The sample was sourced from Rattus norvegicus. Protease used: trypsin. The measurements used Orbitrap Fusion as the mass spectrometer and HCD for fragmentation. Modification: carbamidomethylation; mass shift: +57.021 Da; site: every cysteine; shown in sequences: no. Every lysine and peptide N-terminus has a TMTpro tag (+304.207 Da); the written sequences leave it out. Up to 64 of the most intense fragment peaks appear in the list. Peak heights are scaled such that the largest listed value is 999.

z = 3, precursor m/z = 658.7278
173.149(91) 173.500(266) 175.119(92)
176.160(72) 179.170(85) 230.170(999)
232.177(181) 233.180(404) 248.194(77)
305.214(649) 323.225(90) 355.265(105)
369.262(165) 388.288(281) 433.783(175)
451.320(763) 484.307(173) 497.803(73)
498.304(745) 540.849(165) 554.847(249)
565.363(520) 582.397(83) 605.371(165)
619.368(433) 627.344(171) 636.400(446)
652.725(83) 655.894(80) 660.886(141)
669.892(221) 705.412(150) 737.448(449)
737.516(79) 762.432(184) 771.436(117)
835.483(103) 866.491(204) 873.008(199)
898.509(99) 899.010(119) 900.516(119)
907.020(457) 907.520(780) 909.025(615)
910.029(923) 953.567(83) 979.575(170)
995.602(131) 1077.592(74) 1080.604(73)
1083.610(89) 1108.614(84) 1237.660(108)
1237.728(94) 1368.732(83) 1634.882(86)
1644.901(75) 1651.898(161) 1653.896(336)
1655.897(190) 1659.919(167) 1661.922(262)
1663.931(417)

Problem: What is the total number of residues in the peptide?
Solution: 9 residues long.

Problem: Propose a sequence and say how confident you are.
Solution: KEELETANK (0.99)

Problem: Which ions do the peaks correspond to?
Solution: 305.214 [whole tag]; 369.262 [b1++]; 433.783 [b2++]; 451.320 [y1+]; 498.304 [b3++]; 554.847 [b4++]; 565.363 [y2+]; 619.368 [b5++]; 636.400 [y3+]; 652.725 [parent-H2O+++]; 660.886 [b6-H2O++]; 669.892 [b6++]; 705.412 [b7++]; 737.448 [y4+]; 737.516 [b1+]; 762.432 [b8++]; 866.491 [y5+]; 979.575 [y6+]; 995.602 [b3+]; 1108.614 [y7+]; 1237.660 [y8+]; 1237.728 [b5+]

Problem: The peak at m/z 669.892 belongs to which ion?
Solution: Identity of m/z 669.892: b6++ - the first 6 residues (KEELET), charge 2+.

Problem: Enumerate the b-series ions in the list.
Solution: b1, b2, b3, b4, b5, b6, b7 and b8.